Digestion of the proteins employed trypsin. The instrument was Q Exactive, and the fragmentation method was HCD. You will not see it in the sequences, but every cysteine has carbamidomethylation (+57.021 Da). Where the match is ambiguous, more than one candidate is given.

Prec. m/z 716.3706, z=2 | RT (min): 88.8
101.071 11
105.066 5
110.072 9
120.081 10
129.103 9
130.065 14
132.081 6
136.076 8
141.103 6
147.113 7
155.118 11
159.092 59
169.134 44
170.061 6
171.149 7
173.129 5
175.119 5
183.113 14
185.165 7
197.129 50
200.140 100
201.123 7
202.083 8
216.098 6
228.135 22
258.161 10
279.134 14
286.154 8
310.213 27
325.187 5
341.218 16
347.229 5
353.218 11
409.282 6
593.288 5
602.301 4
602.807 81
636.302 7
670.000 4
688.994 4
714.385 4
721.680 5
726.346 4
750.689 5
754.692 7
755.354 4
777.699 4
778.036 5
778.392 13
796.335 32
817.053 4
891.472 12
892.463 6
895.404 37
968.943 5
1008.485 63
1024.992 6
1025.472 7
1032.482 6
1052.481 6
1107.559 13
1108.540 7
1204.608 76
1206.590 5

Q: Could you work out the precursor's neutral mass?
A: From (m/z − 1.00728) × 2 we get 1430.727 Da.

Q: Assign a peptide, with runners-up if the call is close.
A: NIPVLVCCESLK [high]

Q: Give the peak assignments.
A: 129.103 (y1-H2O), 147.113 (y1), 169.134 (internal-PV-CO), 173.129 (internal-SL-CO), 183.113 (internal-SL-H2O), 197.129 (internal-PV), 200.140 (a2), 201.123 (internal-SL), 228.135 (b2), 310.213 (internal-IPV), 325.187 (b3), 347.229 (y3), 409.282 (internal-PVLV), 602.807 (y10^2+), 636.302 (y5), 796.335 (y6), 895.404 (y7), 1008.485 (y8), 1107.559 (y9), 1204.608 (y10)

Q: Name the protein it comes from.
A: Translation initiation factor eIF2B subunit delta (GCD2, P12754), residues 500 to 511.